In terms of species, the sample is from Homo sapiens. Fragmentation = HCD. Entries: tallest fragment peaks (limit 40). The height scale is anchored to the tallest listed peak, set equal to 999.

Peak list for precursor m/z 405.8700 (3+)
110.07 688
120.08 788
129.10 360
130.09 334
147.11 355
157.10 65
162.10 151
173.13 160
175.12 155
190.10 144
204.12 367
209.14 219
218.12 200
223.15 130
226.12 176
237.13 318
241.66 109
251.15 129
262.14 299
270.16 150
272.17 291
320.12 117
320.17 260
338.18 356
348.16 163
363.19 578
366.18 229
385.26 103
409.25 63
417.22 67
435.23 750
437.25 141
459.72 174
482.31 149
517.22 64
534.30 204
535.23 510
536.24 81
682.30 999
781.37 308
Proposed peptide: PSLHVFGDTDK (99%)
Mods: none; Molecular formula: C54H82N14O18; Mass error: -4.1 ppm; Explained intensity: 77%; From protein: Esterase OVCA2 (OVCA2, Q8WZ82); Protein positions: 170-180; Species: Homo sapiens; Precursor neutral mass: 1214.588 Da
Fragment annotation:
147.11,y1
262.14,y2
363.19,y3
535.23,y5
682.30,y6
781.37,y7
459.72,y8++
435.23,b4
218.12,b4++
534.30,b5
129.10,y1-H2O
130.09,y1-NH3
517.22,y5-H2O
417.22,b4-H2O
157.10,a2
209.14,HV-CO internal
223.15,LH-CO internal
237.13,HV internal
251.15,LH internal
320.12,FGD internal
320.17,SLH-H2O internal
338.18,SLH internal
437.25,SLHV internal
110.07,immonium H
120.08,immonium F